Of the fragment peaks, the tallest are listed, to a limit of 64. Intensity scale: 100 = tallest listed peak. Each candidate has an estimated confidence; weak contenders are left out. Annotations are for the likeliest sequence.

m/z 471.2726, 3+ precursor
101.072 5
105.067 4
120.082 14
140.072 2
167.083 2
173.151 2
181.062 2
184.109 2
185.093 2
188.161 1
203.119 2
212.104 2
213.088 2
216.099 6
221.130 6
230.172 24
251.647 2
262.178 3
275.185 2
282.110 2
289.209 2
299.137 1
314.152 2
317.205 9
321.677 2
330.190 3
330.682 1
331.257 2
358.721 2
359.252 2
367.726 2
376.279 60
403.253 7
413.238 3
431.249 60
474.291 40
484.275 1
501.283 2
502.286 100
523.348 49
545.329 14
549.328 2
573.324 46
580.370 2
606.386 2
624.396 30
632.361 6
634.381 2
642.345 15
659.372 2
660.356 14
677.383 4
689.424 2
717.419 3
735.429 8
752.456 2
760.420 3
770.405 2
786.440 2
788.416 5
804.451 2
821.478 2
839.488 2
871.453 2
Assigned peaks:
376.279 → y1 +K[+229.1629]
523.348 → y2 +F
262.178 → y2(2+)
624.396 → y3 +T
752.456 → y4 +Q
839.488 → y5 +S
317.205 → b1 +[+229.1629]-S
431.249 → b2 +N
502.286 → b3 +A
573.324 → b4 +A
660.356 → b5 +S
788.416 → b6 +Q
359.252 → y1-NH3
606.386 → y3-H2O
735.429 → y4-NH3
367.726 → y4-H2O(2+)
821.478 → y5-H2O
413.238 → b2-H2O
484.275 → b3-H2O
642.345 → b5-H2O
770.405 → b6-H2O
871.453 → b7-H2O
289.209 → a1
403.253 → a2
474.291 → a3
545.329 → a4
632.361 → a5
760.420 → a6
216.099 → internal SQ
101.072 → immonium Q
120.082 → immonium F
230.172 → cleaved tag
Candidate sequences: {"[+229.1629]-SNAASQTFK[+229.1629]": 0.99}
Elemental formula: C56[13C]8H104N14[15N]2O19
Error: +6.2 ppm
Bonds covered: 8 of 8
Source protein: CheC domain protein (Dhaf_2263, B8FST3)
Precursor neutral mass: 1410.796 Da

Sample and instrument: Taxon: Desulfitobacterium hafniense DCB-2. Conditions of this sample: strain: DCB-2; material: cells; extract: OFF-Gel peptide fraction; fraction: 12. The proteins had been digested by trypsin. Fragmentation was carried out by HCD, with Orbitrap Fusion Lumos as the instrument.